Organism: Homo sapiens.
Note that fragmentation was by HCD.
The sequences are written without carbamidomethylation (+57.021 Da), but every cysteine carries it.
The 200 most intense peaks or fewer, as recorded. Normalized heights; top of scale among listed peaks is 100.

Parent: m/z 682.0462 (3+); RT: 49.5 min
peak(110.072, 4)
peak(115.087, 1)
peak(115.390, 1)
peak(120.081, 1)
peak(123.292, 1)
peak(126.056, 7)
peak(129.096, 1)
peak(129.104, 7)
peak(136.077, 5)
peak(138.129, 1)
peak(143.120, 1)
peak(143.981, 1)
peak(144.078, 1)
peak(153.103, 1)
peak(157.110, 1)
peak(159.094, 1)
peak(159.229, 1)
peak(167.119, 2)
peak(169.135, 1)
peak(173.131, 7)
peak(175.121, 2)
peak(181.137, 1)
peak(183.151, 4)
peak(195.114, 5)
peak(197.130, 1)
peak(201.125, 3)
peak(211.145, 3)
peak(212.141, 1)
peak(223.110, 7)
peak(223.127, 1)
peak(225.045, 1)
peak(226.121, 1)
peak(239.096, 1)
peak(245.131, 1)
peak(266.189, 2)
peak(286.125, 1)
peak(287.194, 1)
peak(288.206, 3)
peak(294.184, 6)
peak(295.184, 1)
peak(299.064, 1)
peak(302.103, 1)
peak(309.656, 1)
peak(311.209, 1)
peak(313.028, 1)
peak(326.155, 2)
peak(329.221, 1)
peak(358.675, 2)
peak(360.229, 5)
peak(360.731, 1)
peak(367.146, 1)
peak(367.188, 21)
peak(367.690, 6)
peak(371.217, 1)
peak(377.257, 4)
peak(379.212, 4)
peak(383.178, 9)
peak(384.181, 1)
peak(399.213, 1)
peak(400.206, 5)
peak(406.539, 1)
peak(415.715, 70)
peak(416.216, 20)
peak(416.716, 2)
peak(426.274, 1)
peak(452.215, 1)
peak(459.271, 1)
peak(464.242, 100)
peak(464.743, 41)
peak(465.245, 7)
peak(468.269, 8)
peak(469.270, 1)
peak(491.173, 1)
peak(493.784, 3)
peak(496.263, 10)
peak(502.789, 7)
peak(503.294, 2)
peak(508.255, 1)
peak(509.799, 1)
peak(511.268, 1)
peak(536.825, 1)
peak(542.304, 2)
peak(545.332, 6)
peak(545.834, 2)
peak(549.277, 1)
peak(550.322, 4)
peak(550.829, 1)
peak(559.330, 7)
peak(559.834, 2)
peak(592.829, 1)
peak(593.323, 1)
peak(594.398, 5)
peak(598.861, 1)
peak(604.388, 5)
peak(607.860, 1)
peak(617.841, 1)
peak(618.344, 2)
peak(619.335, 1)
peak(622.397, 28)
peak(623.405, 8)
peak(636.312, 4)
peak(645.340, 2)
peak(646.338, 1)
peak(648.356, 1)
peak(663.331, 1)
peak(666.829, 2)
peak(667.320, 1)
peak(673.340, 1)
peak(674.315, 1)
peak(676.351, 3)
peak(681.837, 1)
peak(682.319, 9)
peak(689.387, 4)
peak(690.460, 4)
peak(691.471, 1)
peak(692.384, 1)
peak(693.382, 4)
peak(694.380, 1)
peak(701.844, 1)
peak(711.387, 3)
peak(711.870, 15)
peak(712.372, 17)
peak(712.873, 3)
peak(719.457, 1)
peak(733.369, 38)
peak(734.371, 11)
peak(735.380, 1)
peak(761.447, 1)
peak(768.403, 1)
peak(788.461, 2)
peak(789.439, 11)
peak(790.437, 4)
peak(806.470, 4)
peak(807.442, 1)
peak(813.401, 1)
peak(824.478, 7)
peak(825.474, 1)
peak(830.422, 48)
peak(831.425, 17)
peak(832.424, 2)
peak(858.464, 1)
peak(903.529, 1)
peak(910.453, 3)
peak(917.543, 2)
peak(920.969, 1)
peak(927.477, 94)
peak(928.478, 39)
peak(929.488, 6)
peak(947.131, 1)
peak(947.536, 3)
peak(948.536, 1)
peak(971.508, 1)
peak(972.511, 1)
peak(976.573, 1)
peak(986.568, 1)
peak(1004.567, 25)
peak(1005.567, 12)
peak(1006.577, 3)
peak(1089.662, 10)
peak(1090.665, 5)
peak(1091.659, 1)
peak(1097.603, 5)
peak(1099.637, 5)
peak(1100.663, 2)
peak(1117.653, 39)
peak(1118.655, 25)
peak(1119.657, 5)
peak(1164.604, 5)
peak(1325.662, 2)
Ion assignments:
  120.08 imm(F)
  157.11 y1-H2O
  167.12 PP-CO internal
  169.14 PV-CO internal
  173.13 SL-CO internal
  175.12 y1
  183.15 LP-CO internal
  195.11 PP internal
  197.13 PV internal
  201.13 SL internal
  211.15 LP internal
  226.12 PQ internal
  286.13 PMG internal
  294.18 PPV internal
  309.66 y5-H2O(2+)
  311.21 b3-H2O
  326.16 PPM internal
  329.22 b3
  358.68 y6-NH3(2+)
  360.23 b7(2+)
  360.73 b7(2+) isotope
  367.19 y6(2+)
  367.69 y6(2+) isotope
  379.21 y3
  383.18 PPMG internal
  384.18 PPMG internal isotope
  415.72 y7(2+)
  416.22 y7(2+) isotope
  416.72 y7(2+) 2nd isotope
  426.27 b4
  452.22 PPQE internal
  464.24 y8(2+)
  464.74 y8(2+) isotope
  465.25 y8(2+) 2nd isotope
  493.78 b10-H2O(2+)
  496.26 PPMGL internal
  502.79 b10(2+)
  503.29 b10(2+) isotope
  508.26 y4
  550.32 b11-H2O(2+)
  550.83 b11-H2O(2+) isotope
  559.33 b11(2+)
  559.83 b11(2+) isotope
  594.40 a6
  604.39 b6-H2O
  607.86 b12(2+)
  619.34 PPVPPM internal
  622.40 b6
  623.41 b6 isotope
  636.31 y5
  711.87 y13(2+)
  712.37 y13(2+) isotope
  712.87 y13(2+) 2nd isotope
  719.46 b7
  733.37 y6
  734.37 y6 isotope
  735.38 y6 2nd isotope
  813.40 y7-NH3
  830.42 y7
  831.43 y7 isotope
  832.42 y7 2nd isotope
  858.46 y16(2+)
  910.45 y8-NH3
  927.48 y8
  928.48 y8 isotope
  929.49 y8 2nd isotope
  976.57 a10
  1004.57 b10
  1005.57 b10 isotope
  1006.58 b10 2nd isotope
  1089.66 a11
  1090.67 a11 isotope
  1091.66 a11 2nd isotope
  1099.64 b11-H2O
  1117.65 b11
  1118.66 b11 isotope
  1119.66 b11 2nd isotope
Candidate peptides:
* KSLPPVPPMGLPPPQEFGR, firm, 99%
Modified residues: none
Formula: C95H150N24O24S
Theoretical neutral mass: 2043.0976 Da
Precursor error: +9.4 ppm
Share of listed intensity explained: 81%
Bonds covered: 12 of 18
Protein match: TBC1 domain family member 25 (TBC1D25, Q3MII6)
Residues: 595-613
Organism: Homo sapiens
Measured neutral mass: 2043.117 Da